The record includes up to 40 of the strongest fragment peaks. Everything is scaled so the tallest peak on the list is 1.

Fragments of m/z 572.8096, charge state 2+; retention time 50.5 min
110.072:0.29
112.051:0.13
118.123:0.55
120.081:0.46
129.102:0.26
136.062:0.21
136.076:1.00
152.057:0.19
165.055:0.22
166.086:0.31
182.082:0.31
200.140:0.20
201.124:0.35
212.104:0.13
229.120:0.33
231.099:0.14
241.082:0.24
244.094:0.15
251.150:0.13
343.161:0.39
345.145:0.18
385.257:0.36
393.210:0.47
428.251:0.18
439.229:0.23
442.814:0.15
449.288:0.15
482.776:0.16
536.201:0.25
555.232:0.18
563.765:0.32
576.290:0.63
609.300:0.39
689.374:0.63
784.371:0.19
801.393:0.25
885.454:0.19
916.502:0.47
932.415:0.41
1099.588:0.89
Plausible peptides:
#1 VENLLHRTY | near certain, 99%
Monoisotopic mass: 1143.6037 Da
Error: +0.9 ppm
Bonds covered: 6 of 8
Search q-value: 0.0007
Source protein: Germinal-center associated nuclear protein (MCM3AP, O60318)
Residues: 1710-1718
Protein's organism: Homo sapiens
What each peak is:
m/z 110.072: immonium H
m/z 136.076: immonium Y
m/z 182.082: y(1)
m/z 201.124: a(2)
m/z 229.120: b(2)
m/z 343.161: b(3)
m/z 439.229: y(3)
m/z 576.290: y(4)
m/z 689.374: y(5)
m/z 916.502: y(7)

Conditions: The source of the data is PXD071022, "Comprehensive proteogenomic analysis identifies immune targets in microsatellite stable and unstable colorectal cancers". Organism of origin: Homo sapiens. Recorded for this sample: material: primary tumor tissue (rectum); clinical group: rectum adenocarcinoma; extract: HLA class I peptides (W6/32 immunoprecipitation). Digestion enzyme: none used. Mass spectrometer used: Orbitrap Ascend.